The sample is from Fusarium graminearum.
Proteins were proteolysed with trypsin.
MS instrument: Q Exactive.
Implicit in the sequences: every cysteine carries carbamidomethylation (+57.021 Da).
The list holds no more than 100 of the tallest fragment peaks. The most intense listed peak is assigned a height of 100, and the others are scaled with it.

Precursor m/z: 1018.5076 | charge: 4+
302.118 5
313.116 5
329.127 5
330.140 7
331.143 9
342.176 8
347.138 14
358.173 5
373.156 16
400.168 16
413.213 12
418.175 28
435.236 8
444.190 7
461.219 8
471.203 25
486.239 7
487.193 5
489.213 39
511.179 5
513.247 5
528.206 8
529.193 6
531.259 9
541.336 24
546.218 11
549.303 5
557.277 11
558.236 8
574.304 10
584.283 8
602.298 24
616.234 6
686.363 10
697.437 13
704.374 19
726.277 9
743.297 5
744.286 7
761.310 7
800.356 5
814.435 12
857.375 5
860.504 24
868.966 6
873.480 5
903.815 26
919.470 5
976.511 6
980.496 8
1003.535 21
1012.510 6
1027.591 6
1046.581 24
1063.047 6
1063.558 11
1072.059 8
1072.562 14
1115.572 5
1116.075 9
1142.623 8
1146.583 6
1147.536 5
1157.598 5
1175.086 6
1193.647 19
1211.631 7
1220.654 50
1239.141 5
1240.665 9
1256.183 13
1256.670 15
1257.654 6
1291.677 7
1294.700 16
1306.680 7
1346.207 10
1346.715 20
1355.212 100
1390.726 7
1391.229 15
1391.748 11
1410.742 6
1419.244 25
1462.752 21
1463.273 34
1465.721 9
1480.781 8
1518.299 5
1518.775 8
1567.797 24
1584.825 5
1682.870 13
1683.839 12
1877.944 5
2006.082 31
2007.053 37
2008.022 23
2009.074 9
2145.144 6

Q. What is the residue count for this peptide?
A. Number of residues: 38.

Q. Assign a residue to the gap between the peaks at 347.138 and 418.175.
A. The peaks are 71.037 apart, matching alanine (A) with residue mass 71.037.

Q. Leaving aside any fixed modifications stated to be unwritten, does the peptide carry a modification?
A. Nope.

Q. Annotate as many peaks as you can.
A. 329.127 (b4-H2O+); 330.140 (SNQ internal); 331.143 (GMAA internal); 347.138 (b4+); 400.168 (b5-H2O+); 418.175 (b5+); 435.236 (PLSH internal); 461.219 (a6+); 471.203 (b6-H2O+); 489.213 (b6+); 541.336 (y5+); 574.304 (a7+); 584.283 (b7-H2O+); 602.298 (b7+); 697.437 (y6+); 800.356 (b9-H2O+); 860.504 (y7+); 903.815 (y23+++); 1003.535 (y16++); 1046.581 (y8+); 1063.047 (y17-H2O++); 1063.558 (y17-NH3++); 1072.059 (y17++); 1072.562 (y17++ M+1); 1115.572 (y18++); 1116.075 (y18++ M+1); 1193.647 (y9+); 1211.631 (y20-H2O++); 1220.654 (y20++); 1256.183 (y21++); 1294.700 (y10+); 1306.680 (y22++); 1346.207 (y23-H2O++); 1346.715 (y23-NH3++); 1355.212 (y23++); 1390.726 (y24++); 1391.229 (y24++ M+1); 1410.742 (y25-NH3++); 1419.244 (y25++); 1462.752 (y26++); 1480.781 (y11+); 1518.299 (y27-NH3++); 1567.797 (y12+); 1682.870 (y30-H2O++); 2006.082 (y16+)

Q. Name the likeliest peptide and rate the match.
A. {"ASGMAAISESNQSGAPTAPLSHPLIDSWTFWYRPPISK": "99%"}

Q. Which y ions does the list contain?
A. y5, y6, y7, y8, y9, y10, y11, y12, y16, y17, y18, y20, y21, y22, y23, y24, y25 and y26.

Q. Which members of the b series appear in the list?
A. b4, b5, b6 and b7.

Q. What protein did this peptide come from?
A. Uncharacterized protein (FUG_LOCUS104012, A0A2H3G4X7, Gibberella zeae), residues 114 to 151.